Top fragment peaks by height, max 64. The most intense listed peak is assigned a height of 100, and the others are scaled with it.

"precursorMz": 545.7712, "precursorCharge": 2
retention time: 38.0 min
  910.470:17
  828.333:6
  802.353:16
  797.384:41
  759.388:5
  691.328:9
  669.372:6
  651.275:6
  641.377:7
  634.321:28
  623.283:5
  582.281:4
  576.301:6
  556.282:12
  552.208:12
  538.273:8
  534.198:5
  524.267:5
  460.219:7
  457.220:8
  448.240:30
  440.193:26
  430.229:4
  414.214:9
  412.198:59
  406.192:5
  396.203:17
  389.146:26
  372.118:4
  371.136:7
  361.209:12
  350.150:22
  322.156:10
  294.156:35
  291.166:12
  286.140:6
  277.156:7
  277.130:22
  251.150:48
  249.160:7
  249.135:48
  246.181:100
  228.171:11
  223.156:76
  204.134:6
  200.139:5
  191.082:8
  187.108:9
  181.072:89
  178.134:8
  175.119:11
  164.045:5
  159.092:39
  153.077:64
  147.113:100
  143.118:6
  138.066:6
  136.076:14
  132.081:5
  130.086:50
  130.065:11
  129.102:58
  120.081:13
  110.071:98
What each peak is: y1 = 147.113; y2 = 246.181; y3 = 361.209; y4 = 448.240; y5 = 634.321; y6 = 797.384; y7 = 910.470; b1 = 181.072; b2 = 294.156; b3 = 457.220; b4^2 = 322.156; y1-18 = 129.102; y1-17 = 130.086; y2-18 = 228.171; y4-18 = 430.229; a1 = 153.077; int IY-28 = 249.160; int IY = 277.156; int YW = 350.150; int WSD-18 = 371.136; int WSD = 389.146; int YWSD = 552.208; imm H = 110.071; imm Y = 136.076; imm W = 159.092
First choice: [Carbamyl]-HIYWSDVK - almost certain
Mods: carbamylation on the N-terminus
Elemental formula: C51H71N13O14
Calculated monoisotopic mass: 1089.5243 Da
Precursor mass error: +3.2 ppm
Explained intensity: 62%
Source protein: Low-density lipoprotein receptor-related protein 2 (LRP2, P98164)
Position in protein: 4155-4162
Protein's organism: Homo sapiens

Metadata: The sample was taken from Homo sapiens. Recorded for this sample: clinical group: histologically normal; time: adult; material: kidney; extract: basic reversed-phase peptide fractionation; method: basic reversed-phase fractionation, LTQ Orbitrap Velos; fraction: 06. Digested with trypsin. For these spectra the fragmentation method was HCD.